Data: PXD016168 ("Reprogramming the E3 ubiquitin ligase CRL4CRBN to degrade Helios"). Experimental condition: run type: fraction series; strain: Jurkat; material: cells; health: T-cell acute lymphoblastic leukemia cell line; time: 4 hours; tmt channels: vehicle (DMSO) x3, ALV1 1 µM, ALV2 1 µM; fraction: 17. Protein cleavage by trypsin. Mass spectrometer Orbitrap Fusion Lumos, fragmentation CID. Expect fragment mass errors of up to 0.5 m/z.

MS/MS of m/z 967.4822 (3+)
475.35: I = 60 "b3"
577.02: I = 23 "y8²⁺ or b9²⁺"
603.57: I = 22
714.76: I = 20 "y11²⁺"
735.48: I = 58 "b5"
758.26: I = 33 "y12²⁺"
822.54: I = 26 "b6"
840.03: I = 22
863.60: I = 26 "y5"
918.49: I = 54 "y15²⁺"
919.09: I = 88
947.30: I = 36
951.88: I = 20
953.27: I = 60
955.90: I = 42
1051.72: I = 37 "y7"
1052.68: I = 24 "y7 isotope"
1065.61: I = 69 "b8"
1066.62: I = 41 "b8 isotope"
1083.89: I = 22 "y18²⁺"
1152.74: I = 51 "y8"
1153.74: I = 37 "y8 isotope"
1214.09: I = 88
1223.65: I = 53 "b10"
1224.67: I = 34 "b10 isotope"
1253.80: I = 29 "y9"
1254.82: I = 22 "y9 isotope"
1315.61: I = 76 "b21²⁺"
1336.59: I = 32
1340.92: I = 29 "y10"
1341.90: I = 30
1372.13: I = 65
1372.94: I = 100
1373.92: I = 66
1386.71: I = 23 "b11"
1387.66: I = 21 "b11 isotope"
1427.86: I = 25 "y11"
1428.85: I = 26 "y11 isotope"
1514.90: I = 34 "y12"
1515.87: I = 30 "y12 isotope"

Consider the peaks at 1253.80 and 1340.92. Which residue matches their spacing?
Gap 87.12: serine (S), residue mass 87.03.

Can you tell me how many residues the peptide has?
The peptide is 23 residues long.

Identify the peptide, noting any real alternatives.
[+229.1629]-GSTPYSQDSAYSSSTTSTSFK[+229.1629]PR, confident

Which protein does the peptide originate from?
Histone-lysine N-methyltransferase SETD1A (SETD1A, O15047), residues 277 to 299.